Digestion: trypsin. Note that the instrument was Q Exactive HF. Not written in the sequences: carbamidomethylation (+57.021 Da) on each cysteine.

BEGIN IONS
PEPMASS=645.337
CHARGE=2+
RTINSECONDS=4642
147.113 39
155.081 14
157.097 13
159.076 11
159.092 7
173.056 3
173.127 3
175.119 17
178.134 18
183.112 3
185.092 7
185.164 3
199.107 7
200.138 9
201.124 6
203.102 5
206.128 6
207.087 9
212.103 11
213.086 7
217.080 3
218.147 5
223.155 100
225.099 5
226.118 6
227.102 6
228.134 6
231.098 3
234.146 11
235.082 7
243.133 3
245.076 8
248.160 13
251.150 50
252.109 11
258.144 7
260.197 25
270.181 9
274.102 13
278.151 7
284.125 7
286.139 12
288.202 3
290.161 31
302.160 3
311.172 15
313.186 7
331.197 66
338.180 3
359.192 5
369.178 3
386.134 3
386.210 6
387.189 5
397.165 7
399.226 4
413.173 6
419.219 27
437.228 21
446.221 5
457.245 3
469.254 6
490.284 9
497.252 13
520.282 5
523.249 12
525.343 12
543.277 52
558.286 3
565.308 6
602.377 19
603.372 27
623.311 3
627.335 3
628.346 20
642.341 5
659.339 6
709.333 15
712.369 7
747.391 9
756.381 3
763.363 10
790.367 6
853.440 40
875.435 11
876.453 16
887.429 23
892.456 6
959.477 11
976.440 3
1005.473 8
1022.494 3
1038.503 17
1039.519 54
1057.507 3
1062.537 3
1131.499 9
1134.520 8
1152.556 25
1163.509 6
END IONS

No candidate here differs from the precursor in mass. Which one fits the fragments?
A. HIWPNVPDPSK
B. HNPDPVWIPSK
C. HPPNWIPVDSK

Option A.

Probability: 0.99
Peak labels: {"147.11": "y1", "157.10": "PS-28 internal", "159.09": "imm. W", "185.09": "PS internal", "212.10": "PN internal", "213.09": "PD internal", "223.16": "a2", "234.15": "y2", "251.15": "b2", "311.17": "PNV internal", "313.19": "y3-18", "331.20": "y3", "419.22": "b3-18", "437.23": "b3", "446.22": "y4", "497.25": "WPNV internal", "523.25": "PNVPD internal", "543.28": "y5", "642.34": "y6", "747.39": "b6", "756.38": "y7", "853.44": "y8", "959.48": "b8", "1022.49": "y9-17", "1038.50": "b9-18", "1039.52": "y9"}